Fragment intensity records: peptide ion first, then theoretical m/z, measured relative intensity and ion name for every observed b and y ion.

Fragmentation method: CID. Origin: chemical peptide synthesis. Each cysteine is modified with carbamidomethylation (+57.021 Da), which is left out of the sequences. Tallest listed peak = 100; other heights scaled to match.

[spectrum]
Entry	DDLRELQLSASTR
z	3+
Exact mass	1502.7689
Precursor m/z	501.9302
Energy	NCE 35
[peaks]
peak 175.119 / 2 (y1)
peak 231.061 / 6 (b2)
peak 261.138 / 8 (y5(2+))
peak 276.167 / 7 (y2)
peak 317.680 / 24 (y6(2+))
peak 344.145 / 2 (b3)
peak 363.199 / 47 (y3)
peak 371.690 / 11 (b6(2+))
peak 381.709 / 10 (y7(2+))
peak 434.236 / 71 (y4)
peak 435.719 / 79 (b7(2+))
peak 438.251 / 3 (y8(2+))
peak 492.261 / 81 (b8(2+))
peak 521.268 / 100 (y5)
peak 535.777 / 55 (b9(2+))
peak 571.296 / 12 (b10(2+))
peak 580.823 / 5 (y10(2+))
peak 614.812 / 7 (b11(2+))
peak 629.289 / 6 (b5)
peak 634.352 / 60 (y6)
peak 637.365 / 10 (y11(2+))
peak 742.373 / 11 (b6)
peak 762.410 / 8 (y7)
peak 870.432 / 30 (b7)
peak 983.516 / 5 (b8)

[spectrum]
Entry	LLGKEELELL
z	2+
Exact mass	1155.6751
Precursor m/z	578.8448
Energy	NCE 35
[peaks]
peak 227.175 / 14 (b2)
peak 245.186 / 20 (y2)
peak 284.197 / 2 (b3)
peak 374.229 / 6 (y3)
peak 392.234 / 3 (b7(2+))
peak 412.292 / 8 (b4)
peak 437.250 / 2 (y7(2+))
peak 456.755 / 32 (b8(2+))
peak 465.761 / 5 (y8(2+))
peak 487.313 / 7 (y4)
peak 513.297 / 93 (b9(2+))
peak 522.303 / 16 (y9(2+))
peak 541.334 / 8 (b5)
peak 616.355 / 3 (y5)
peak 670.377 / 14 (b6)
peak 745.398 / 4 (y6)
peak 783.461 / 28 (b7)
peak 873.493 / 2 (y7)
peak 912.504 / 100 (b8)
peak 930.514 / 61 (y8)
peak 1025.588 / 27 (b9)
peak 1043.598 / 4 (y9)

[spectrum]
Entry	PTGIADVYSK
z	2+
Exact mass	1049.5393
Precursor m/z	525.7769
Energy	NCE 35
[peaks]
peak 199.108 / 17 (b2)
peak 234.145 / 4 (y2)
peak 256.129 / 7 (b3)
peak 341.674 / 23 (y6(2+))
peak 369.213 / 14 (b4)
peak 397.208 / 6 (y3)
peak 398.216 / 1 (y7(2+))
peak 440.250 / 5 (b5)
peak 477.251 / 3 (y9(2+))
peak 496.277 / 22 (y4)
peak 555.277 / 15 (b6)
peak 611.304 / 13 (y5)
peak 654.346 / 2 (b7)
peak 682.341 / 59 (y6)
peak 795.425 / 8 (y7)
peak 817.409 / 3 (b8)
peak 852.446 / 100 (y8)
peak 904.441 / 2 (b9)
peak 953.494 / 32 (y9)

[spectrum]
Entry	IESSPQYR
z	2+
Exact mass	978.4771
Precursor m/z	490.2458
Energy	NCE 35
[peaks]
peak 243.134 / 44 (b2)
peak 282.150 / 1 (y4(2+))
peak 330.166 / 5 (b3)
peak 338.182 / 2 (y2)
peak 417.198 / 6 (b4)
peak 433.704 / 5 (y7(2+))
peak 466.241 / 1 (y3)
peak 563.294 / 16 (y4)
peak 650.326 / 8 (y5)
peak 737.358 / 100 (y6)
peak 866.400 / 4 (y7)

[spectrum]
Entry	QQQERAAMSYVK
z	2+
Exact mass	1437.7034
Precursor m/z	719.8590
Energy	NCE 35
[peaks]
peak 246.181 / 25 (y2)
peak 409.245 / 25 (y3)
peak 463.250 / 12 (y8(2+))
peak 496.277 / 62 (y4)
peak 515.740 / 25 (b9(2+))
peak 591.800 / 12 (y10(2+))
peak 597.272 / 25 (b10(2+))
peak 627.317 / 25 (y5)
peak 646.806 / 50 (b11(2+))
peak 655.830 / 25 (y11(2+))
peak 670.327 / 12 (b5)
peak 698.354 / 25 (y6)
peak 769.391 / 12 (y7)
peak 812.401 / 25 (b7)
peak 925.492 / 38 (y8)
peak 943.441 / 62 (b8)
peak 1030.474 / 38 (b9)
peak 1182.594 / 12 (y10)
peak 1193.537 / 75 (b10)
peak 1292.605 / 100 (b11)

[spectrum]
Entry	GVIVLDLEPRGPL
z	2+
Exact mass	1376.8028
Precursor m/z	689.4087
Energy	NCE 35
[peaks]
peak 270.181 / 5 (b3)
peak 286.176 / 2 (y3)
peak 369.250 / 9 (b4)
peak 442.277 / 2 (y4)
peak 482.334 / 11 (b5)
peak 539.330 / 100 (y5)
peak 554.822 / 5 (y10(2+))
peak 597.361 / 10 (b6)
peak 611.364 / 8 (y11(2+))
peak 623.861 / 2 (b12(2+))
peak 660.898 / 3 (y12(2+))
peak 668.373 / 31 (y6)
peak 710.445 / 19 (b7)
peak 781.457 / 11 (y7)
peak 839.487 / 67 (b8)
peak 896.484 / 27 (y8)
peak 936.540 / 2 (b9)
peak 1009.568 / 16 (y9)
peak 1092.641 / 5 (b10)
peak 1108.636 / 5 (y10)
peak 1149.663 / 2 (b11)

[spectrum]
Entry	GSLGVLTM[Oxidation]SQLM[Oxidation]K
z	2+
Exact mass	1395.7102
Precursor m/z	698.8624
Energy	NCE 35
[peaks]
peak 294.148 / 17 (y2)
peak 315.166 / 3 (b4)
peak 407.232 / 21 (y3)
peak 414.235 / 19 (b5)
peak 435.707 / 4 (y7(2+))
peak 492.249 / 6 (y8(2+))
peak 527.319 / 14 (b6)
peak 535.291 / 17 (y4)
peak 541.783 / 4 (y9(2+))
peak 570.294 / 14 (y10(2+))
peak 622.323 / 35 (y5)
peak 626.836 / 20 (y11(2+))
peak 628.366 / 12 (b7)
peak 670.352 / 11 (y12(2+))
peak 769.358 / 32 (y6)
peak 775.402 / 16 (b8)
peak 862.434 / 10 (b9)
peak 870.406 / 83 (y7)
peak 983.490 / 100 (y8)
peak 990.492 / 17 (b10)
peak 1082.558 / 9 (y9)
peak 1103.577 / 20 (b11)
peak 1139.580 / 11 (y10)
peak 1250.612 / 24 (b12)

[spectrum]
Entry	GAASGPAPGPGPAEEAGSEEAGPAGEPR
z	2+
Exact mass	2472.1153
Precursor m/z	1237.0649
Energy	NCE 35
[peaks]
peak 458.236 / 2 (y4)
peak 512.246 / 1 (b7)
peak 626.326 / 4 (y6)
peak 666.321 / 2 (b9)
peak 683.347 / 9 (y7)
peak 754.384 / 8 (y8)
peak 820.395 / 2 (b11)
peak 883.427 / 6 (y9)
peak 904.408 / 5 (y19(2+))
peak 981.445 / 100 (y21(2+))
peak 988.485 / 2 (b13)
peak 1012.469 / 4 (y10)
peak 1016.964 / 2 (y22(2+))
peak 1065.490 / 15 (y23(2+))
peak 1094.001 / 18 (y24(2+))
peak 1099.501 / 4 (y11)
peak 1117.527 / 3 (b14)
peak 1137.517 / 16 (y25(2+))
peak 1156.523 / 15 (y12)
peak 1173.036 / 9 (y26(2+))
peak 1208.554 / 2 (y27(2+))
peak 1227.560 / 8 (y13)
peak 1246.570 / 2 (b15)
peak 1317.607 / 5 (b16)
peak 1356.603 / 8 (y14)
peak 1374.628 / 2 (b17)
peak 1485.645 / 4 (y15)
peak 1556.682 / 1 (y16)
peak 1590.703 / 3 (b19)
peak 1653.735 / 7 (y17)
peak 1710.757 / 1 (y18)
peak 1719.746 / 5 (b20)
peak 1790.783 / 7 (b21)
peak 1807.809 / 15 (y19)
peak 1847.804 / 3 (b22)
peak 1864.831 / 4 (y20)
peak 1961.884 / 34 (y21)

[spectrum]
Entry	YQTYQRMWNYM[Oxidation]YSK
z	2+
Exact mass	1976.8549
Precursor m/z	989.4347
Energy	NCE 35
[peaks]
peak 397.208 / 14 (y3)
peak 707.307 / 14 (y5)
peak 821.350 / 29 (y6)
peak 840.400 / 29 (b6)
peak 843.874 / 14 (y12(2+))
peak 971.440 / 100 (b7)
peak 1157.520 / 71 (b8)
peak 1271.563 / 43 (b9)
peak 1434.626 / 43 (b10)
peak 1581.661 / 29 (b11)